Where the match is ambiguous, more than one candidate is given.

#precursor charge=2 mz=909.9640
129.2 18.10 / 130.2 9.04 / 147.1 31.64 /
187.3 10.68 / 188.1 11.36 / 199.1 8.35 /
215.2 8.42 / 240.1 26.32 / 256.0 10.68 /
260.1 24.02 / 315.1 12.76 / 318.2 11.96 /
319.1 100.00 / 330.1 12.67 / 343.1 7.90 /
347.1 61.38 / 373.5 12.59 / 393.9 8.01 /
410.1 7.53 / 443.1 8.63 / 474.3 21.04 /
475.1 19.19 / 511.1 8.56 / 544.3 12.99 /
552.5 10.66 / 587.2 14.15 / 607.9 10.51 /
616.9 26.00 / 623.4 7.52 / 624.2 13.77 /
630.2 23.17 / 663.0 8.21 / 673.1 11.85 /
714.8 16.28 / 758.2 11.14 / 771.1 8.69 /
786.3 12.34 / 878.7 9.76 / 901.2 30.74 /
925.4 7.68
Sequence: C(+57.02)WQKWEDAQITLLK
Probability: 0.99
Molecular formula: C83H127N21O23S
Calculated mass: 1817.9134 Da
Precursor mass error: +0.0 ppm
Order taken from the database: C1-W2, K4-D7, A8-Q9, T11-L12
What each peak is:
129.2 18.10 y1-H2O / 130.2 9.04 ? / 147.1 31.64 y1 /
187.3 10.68 ? / 188.1 11.36 ? / 199.1 8.35 ? /
215.2 8.42 ? / 240.1 26.32 ? / 256.0 10.68 ? /
260.1 24.02 y2 / 315.1 12.76 ? / 318.2 11.96 ? /
319.1 100.00 a2 / 330.1 12.67 ? / 343.1 7.90 ? /
347.1 61.38 b2 / 373.5 12.59 ? / 393.9 8.01 y7^2+ /
410.1 7.53 ? / 443.1 8.63 ? / 474.3 21.04 y4 /
475.1 19.19 b3 / 511.1 8.56 ? / 544.3 12.99 ? /
552.5 10.66 ? / 587.2 14.15 y5 / 607.9 10.51 ? /
616.9 26.00 b9^2+ / 623.4 7.52 ? / 624.2 13.77 ? /
630.2 23.17 ? / 663.0 8.21 ? / 673.1 11.85 ? /
714.8 16.28 ? / 758.2 11.14 ? / 771.1 8.69 ? /
786.3 12.34 ? / 878.7 9.76 ? / 901.2 30.74 precursor-H2O^2+ /
925.4 7.68 ?

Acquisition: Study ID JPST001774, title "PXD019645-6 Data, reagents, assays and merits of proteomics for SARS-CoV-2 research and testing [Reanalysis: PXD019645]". The digestion used trypsin. The spectra were recorded on Orbitrap Fusion Lumos. Fragment m/z values are accurate only to about 0.5.